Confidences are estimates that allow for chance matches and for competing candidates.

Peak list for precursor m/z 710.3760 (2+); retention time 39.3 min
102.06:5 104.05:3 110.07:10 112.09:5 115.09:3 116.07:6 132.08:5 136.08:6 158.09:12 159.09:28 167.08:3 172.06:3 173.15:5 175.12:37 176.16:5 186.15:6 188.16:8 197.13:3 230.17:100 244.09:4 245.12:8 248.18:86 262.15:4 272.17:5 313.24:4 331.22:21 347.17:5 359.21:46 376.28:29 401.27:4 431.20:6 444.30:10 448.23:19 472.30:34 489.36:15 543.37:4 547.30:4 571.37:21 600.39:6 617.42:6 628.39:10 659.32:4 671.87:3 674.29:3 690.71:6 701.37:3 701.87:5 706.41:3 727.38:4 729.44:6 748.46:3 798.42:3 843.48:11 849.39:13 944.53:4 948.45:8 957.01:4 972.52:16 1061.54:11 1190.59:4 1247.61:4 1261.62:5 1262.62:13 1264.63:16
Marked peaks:
y1 +R	175.12
y2 +S	262.15
y3 +W	448.23
y7	849.39
y8 +V	948.45
y9 +L	1061.54
b1 +(tmt)-Q(deam)	359.21
b2 +L	472.30
b3 +V	571.37
b4 +G	628.39
b5 +T	729.44
b6 +N	843.48
b7 +E	972.52
y1-NH3	158.09
y2-NH3	245.12
y3-NH3	431.20
y5-NH3	674.29
a1	331.22
a2	444.30
a3	543.37
a4	600.39
a7	944.53
parent-H2O^2	701.37
internal NE	244.09
imm. E	102.06
imm. R-NH3	112.09
imm. W	159.09
whole tag	230.17
parent-H2O^2 iso1	701.87
Candidates, best first: {"(tmt)-Q(deam)LVGTNEWSR": "99%"}
Modified residues: a TMT 6/10/11-plex tag on the N-terminus and deamidation on Q1; Calculated mass: 1418.7357 Da; Precursor mass error: +1.2 ppm; Intensity explained: 61%; Bonds covered: 9 of 9; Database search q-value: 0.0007; Protein match: Titin (Ttn, A2ASS6); Species: Mus musculus

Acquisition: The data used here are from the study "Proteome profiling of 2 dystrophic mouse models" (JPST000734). In terms of species, the sample is from Mus musculus. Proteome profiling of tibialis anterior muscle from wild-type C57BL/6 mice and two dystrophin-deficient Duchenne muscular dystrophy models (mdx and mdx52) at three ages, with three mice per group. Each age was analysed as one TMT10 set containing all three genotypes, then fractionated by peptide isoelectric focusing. Experimental condition: strain: C57BL/6 background; material: tibialis anterior muscle; health: mixed: healthy and Duchenne muscular dystrophy models; time: 16 weeks of age; multiplexed genotypes: wild type, mdx, mdx52 (3 mice each); fraction: IEF fraction 44. Protease: trypsin. Run on Q Exactive, fragmented with HCD.